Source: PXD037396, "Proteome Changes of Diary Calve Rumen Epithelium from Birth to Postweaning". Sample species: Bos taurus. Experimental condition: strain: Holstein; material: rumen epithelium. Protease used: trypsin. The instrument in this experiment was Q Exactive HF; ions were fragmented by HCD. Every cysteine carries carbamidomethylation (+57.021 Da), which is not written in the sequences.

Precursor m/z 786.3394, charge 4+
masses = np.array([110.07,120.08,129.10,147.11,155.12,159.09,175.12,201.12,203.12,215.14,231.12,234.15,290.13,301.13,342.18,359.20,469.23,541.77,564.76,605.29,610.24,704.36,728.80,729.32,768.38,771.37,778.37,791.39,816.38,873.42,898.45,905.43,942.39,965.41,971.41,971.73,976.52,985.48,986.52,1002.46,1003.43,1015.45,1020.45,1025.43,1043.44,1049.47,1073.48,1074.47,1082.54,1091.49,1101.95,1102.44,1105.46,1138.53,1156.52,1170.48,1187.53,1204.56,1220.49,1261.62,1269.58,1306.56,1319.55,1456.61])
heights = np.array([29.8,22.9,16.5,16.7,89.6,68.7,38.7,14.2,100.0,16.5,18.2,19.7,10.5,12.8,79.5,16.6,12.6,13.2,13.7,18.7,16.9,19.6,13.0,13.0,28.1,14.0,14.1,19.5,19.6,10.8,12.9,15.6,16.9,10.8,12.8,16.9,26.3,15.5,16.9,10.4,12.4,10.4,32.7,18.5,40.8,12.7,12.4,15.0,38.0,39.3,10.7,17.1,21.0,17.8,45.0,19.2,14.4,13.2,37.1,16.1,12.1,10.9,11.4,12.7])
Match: VMWNTAVHSEFMHDHVDYGFQSCESK at M+1
How sure: moderate
Next best: VMWN[Deamidated]TAVHSEFMHDHVDYGFQSCESK - very weak
What each peak is under the best match: 147.11 = y1, 234.15 = y2, 610.24 = y5, 942.39 = y8, 1105.46 = y9, 1220.49 = y10, 1319.55 = y11, 1456.61 = y12, 728.80 = y12²⁺, 1101.95 = y18²⁺, 1170.48 = y19²⁺, 231.12 = b2, 129.10 = y1-H2O, 203.12 = a2, 110.07 = imm(H), 120.08 = imm(F), 159.09 = imm(W), 1102.44 = y18²⁺+i